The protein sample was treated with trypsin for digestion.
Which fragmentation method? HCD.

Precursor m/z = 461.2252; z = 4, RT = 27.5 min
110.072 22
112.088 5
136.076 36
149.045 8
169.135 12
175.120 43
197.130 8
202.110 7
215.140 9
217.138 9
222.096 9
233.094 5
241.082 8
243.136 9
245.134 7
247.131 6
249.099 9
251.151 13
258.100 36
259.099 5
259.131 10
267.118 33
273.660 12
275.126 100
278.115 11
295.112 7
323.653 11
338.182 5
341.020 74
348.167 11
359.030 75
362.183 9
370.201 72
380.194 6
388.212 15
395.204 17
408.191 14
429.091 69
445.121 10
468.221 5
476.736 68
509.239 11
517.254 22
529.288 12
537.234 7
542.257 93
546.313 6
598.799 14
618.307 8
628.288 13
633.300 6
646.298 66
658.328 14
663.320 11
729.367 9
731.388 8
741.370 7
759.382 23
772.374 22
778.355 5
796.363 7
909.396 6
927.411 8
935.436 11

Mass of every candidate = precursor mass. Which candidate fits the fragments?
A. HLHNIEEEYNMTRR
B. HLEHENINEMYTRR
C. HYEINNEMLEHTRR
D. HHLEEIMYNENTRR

D, which is HHLEEIMYNENTRR. The matched b and y ions number 4 for A, 10 for B, 1 for C and 17 for D.

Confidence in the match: 0.99
Peak annotations: 175.120: y1, 546.313: y4, 273.660: y4^2, 338.182: y5^2, 395.204: y6^2, 476.736: y7^2, 542.257: y8^2, 598.799: y9^2, 663.320: y10^2, 275.126: b2, 388.212: b3, 517.254: b4, 259.131: b4^2, 646.298: b5, 323.653: b5^2, 759.382: b6, 380.194: b6^2, 529.288: y4-NH3, 658.328: y5-NH3, 772.374: y6-NH3, 935.436: y7-NH3, 468.221: y7-NH3^2, 370.201: b3-H2O, 628.288: b5-H2O, 741.370: b6-H2O, 247.131: a2, 618.307: a5, 731.388: a6, 215.140: int(LE-CO), 217.138: int(IM-CO), 243.136: int(LE), 245.134: int(IM), 251.151: int(HL), 267.118: int(MY-CO), 278.115: int(YN), 295.112: int(MY), 509.239: int(HLEE), 110.072: imm. H, 112.088: imm. R-NH3, 136.076: imm. Y